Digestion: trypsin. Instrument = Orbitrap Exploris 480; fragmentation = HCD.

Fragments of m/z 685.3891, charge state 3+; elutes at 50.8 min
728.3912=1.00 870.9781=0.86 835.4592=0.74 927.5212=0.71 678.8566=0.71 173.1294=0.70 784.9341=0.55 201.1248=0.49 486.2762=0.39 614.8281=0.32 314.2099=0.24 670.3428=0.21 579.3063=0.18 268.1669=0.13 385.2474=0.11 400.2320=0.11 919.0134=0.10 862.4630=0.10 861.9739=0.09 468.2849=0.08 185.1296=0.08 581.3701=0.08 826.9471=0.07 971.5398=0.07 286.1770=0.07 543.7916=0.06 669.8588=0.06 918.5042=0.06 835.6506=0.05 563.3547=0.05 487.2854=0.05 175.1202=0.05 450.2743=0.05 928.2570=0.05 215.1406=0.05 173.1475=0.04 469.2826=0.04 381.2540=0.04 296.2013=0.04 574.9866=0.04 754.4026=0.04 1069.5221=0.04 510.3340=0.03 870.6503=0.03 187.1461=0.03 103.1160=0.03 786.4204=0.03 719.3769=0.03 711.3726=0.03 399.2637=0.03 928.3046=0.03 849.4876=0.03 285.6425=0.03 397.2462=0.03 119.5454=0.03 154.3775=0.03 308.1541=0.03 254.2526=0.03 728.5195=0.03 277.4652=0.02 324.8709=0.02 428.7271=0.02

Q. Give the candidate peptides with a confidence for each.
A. SILATLVQAADSLSGARPGAR (99%)

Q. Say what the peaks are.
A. 173.13 = a2, 175.12 = y1, 185.13 = int LA, 187.15 = int TL-CO, 201.12 = b2, 215.14 = int TL, 268.17 = int LAT-H2O, 286.18 = int LAT, 296.20 = b3-H2O, 314.21 = b3, 385.25 = b4, 399.26 = int ILAT, 400.23 = y4, 468.28 = b5-H2O, 486.28 = y10²⁺, 543.79 = y11²⁺, 579.31 = y12²⁺, 581.37 = b6-H2O, 614.83 = y13²⁺, 669.86 = y14-H2O²⁺, 670.34 = y14-NH3²⁺, 678.86 = y14²⁺, 728.39 = y15²⁺, 754.40 = y8-NH3, 784.93 = y16²⁺, 826.95 = y17-NH3²⁺, 835.46 = y17²⁺, 861.97 = y18-H2O²⁺, 862.46 = y18-NH3²⁺, 870.98 = y18²⁺, 919.01 = y19-NH3²⁺, 927.52 = y19²⁺, 971.54 = y10

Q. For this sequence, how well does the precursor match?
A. Computed m/z 685.3833, giving +8.5 ppm error.

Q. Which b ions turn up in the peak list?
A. b2, b3 and b4.

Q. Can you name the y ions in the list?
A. y1, y4, y10, y11, y12, y13, y14, y15, y16, y17, y18 and y19.

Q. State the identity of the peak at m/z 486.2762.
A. What appears at m/z 486.2762 is y10²⁺, namely the last 10 residues (SLSGARPGAR), charge 2+.